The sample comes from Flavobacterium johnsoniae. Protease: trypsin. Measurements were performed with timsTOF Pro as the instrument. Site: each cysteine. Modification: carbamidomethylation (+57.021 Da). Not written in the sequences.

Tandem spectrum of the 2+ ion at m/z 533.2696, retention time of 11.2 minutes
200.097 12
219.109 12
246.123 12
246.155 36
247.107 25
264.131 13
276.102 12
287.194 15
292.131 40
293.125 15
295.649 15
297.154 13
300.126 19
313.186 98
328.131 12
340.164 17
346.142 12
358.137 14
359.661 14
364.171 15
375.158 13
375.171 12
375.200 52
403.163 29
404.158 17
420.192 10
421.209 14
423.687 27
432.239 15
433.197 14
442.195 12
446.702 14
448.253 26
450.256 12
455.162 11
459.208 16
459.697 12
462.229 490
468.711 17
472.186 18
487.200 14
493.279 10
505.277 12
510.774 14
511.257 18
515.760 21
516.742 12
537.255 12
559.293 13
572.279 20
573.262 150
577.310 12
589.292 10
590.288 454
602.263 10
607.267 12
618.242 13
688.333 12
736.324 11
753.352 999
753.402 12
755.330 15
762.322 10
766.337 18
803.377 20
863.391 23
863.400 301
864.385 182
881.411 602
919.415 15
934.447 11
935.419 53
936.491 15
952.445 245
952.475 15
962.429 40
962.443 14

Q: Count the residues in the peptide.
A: Number of residues: 9.

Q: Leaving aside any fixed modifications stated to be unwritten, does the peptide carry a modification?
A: No, there is none to report.

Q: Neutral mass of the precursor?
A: Take the m/z, subtract 1.00728, multiply what remains by 2, and you get 1064.525 Da.

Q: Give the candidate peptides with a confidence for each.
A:
1) LAQYQSEAR | 99%

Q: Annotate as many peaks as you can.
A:
* 753.352 = y6
* 881.411 = y7
* 462.229 = y4
* 590.288 = y5
* 863.400 = y7-H2O
* 952.445 = y8
* 864.385 = y7-NH3
* 573.262 = y5-NH3
* 313.186 = b3
* 935.419 = y8-NH3
* 375.200 = y3
* 292.131 = int. QY
* 246.155 = y2
* 572.279 = y5-H2O
* 295.649 = y5++
* 736.324 = y6-NH3
* 934.447 = y8-H2O

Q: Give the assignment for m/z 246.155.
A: m/z 246.155 is y2: the last 2 residues (AR), charge 1+.